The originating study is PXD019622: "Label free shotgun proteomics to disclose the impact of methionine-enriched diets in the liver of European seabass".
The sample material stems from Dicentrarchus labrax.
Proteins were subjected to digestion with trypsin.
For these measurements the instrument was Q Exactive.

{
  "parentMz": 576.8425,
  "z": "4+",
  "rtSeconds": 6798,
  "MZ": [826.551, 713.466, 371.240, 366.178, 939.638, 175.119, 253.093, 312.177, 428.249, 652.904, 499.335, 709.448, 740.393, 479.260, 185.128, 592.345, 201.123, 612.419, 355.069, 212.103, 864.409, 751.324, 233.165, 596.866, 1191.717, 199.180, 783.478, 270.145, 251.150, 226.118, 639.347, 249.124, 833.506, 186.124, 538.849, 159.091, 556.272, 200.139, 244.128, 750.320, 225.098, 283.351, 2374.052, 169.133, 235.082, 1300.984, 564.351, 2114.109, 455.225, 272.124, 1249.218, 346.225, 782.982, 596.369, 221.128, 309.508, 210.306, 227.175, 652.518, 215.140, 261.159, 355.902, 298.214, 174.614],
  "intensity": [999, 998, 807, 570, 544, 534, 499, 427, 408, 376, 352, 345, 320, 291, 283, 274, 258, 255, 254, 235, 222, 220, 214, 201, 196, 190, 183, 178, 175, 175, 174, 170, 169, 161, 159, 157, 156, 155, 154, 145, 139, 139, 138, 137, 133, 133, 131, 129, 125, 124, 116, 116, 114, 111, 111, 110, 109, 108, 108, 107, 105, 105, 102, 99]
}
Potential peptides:
  ALKDPNTFLIDHLLTLKPVR - high
Mods: none | Share of listed intensity explained: 69% | Bonds covered: 15 of 19 | From protein: Eukaryotic translation initiation factor 3 subunit M (EIF3M, A0A8P4KPK7) | Protein positions: 231-250 | Observed mass: 2303.341 Da | Order not fixed by the main ion series: A1-L2, K3-D4, P5-N6, P18-V19
Fragment matches: 175.12: y1, 185.13: b2, 186.12: y3(2+), 199.18: int. LI-CO, 212.10: int. PN, 215.14: int. LT, 221.13: int. TF-CO, 225.10: int. DH-CO, 227.18: int. LI, 233.17: int. FL-CO, 244.13: int. KD, 249.12: int. TF, 251.15: int. HL, 253.09: int. DH, 261.16: int. FL, 366.18: int. IDH, 371.24: y3, 428.25: b4, 455.23: int. KDPN, 479.26: int. LIDH, 499.34: y4, 538.85: y9(2+), 596.37: y10(2+), 612.42: y5, 639.35: b6, 652.90: y11(2+), 709.45: y12(2+), 713.47: y6, 740.39: b7, 782.98: y13(2+), 783.48: y13(2+) 13C, 826.55: y7, 833.51: y14(2+), 939.64: y8, 1191.72: y10